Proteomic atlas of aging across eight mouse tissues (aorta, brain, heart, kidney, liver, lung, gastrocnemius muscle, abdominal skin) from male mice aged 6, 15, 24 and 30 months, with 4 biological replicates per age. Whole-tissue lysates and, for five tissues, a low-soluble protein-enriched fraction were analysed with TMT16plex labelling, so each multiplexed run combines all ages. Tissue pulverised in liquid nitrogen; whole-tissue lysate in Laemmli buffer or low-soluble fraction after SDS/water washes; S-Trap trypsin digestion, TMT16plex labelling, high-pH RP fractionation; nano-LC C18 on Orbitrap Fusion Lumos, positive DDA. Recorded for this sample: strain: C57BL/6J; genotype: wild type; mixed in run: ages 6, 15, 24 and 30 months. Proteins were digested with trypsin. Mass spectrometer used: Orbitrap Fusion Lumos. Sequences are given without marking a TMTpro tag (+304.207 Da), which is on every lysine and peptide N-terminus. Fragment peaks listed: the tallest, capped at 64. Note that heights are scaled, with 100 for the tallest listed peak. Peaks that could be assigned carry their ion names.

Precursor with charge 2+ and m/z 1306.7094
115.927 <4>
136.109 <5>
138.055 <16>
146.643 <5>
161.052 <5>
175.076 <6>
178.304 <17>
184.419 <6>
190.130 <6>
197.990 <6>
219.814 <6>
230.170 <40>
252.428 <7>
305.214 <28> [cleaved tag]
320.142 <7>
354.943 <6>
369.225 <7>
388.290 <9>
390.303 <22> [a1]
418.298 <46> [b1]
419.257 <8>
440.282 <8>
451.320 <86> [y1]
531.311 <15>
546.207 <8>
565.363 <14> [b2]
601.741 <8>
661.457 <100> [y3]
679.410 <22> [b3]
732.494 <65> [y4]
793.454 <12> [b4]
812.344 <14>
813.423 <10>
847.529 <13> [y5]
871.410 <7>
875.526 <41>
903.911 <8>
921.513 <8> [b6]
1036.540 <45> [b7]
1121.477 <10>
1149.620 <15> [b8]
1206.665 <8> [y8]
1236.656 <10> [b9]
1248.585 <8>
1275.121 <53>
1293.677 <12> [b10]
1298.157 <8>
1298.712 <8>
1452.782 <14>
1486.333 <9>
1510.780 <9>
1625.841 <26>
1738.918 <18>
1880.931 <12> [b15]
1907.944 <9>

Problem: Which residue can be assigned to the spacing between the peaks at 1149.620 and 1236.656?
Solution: The difference is 87.036, which corresponds to serine (S), residue mass 87.032.

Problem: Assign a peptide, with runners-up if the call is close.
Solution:
- IFNNGADLSGITEEN(deam)APLK (secure)

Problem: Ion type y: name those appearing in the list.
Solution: y1, y3, y4, y5 and y8.

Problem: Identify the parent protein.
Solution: Alpha-1-antitrypsin 1-1 (Serpina1a, P07758), residues 329 to 347 (shared; other genes: 3).

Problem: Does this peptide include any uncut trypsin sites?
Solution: None present.